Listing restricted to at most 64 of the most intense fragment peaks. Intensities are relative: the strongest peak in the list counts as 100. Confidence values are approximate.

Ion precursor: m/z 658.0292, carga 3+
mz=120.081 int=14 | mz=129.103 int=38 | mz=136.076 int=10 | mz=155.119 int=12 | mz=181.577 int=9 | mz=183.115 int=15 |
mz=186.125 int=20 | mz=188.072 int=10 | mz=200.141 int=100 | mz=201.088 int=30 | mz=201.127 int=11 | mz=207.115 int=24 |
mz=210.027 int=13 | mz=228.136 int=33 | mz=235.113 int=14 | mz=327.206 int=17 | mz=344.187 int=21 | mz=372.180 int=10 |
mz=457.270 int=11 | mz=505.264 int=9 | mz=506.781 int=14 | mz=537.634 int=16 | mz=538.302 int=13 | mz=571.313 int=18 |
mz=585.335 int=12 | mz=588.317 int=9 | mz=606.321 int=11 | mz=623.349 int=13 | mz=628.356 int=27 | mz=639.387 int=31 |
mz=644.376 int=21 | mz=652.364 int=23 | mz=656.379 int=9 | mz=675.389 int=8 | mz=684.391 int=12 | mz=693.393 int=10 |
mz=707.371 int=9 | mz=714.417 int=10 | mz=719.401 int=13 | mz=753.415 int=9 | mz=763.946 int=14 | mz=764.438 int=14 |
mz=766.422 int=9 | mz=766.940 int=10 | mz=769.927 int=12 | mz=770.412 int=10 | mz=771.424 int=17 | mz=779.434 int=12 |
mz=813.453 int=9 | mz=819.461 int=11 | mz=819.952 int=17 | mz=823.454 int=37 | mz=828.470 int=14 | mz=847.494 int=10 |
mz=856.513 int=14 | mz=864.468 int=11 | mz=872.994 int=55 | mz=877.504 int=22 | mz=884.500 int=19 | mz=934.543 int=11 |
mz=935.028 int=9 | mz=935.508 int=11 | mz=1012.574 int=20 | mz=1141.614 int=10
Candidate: NLVNFHRMIKLTTGKEA
Confidence in the match: 0.99
Also possible: none
PTMs: none | Molecular formula: C87H146N26O24S | Share of listed intensity explained: 41% | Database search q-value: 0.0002 | Organism: Homo sapiens | Order not shown by the fragments: N1-L2, H6-I9, T13-G14, E16-A17
Assigned peaks: y5 at 505.264, y6 at 606.321, y7 at 719.401, y8 at 847.494, y13^2+ at 766.422, y14^2+ at 823.454, y15^2+ at 872.994, b2 at 228.136, b3 at 327.206, b5 at 588.317, b14^2+ at 813.453, b15^2+ at 877.504, y2-18 at 201.088, y12-17^2+ at 684.391, y15-17^2+ at 864.468, b6-18 at 707.371, b11-17^2+ at 675.389, a2 at 200.141, p-17^3+ at 652.364, immonium F at 120.081

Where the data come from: The sample material stems from Homo sapiens. Recorded for this sample: material: tear fluid; extract: endogenous peptides (10 kDa filtrate). Digestion: none; peptides measured without protease treatment. The mass spectrometer used was Orbitrap Eclipse, with HCD as the fragmentation method.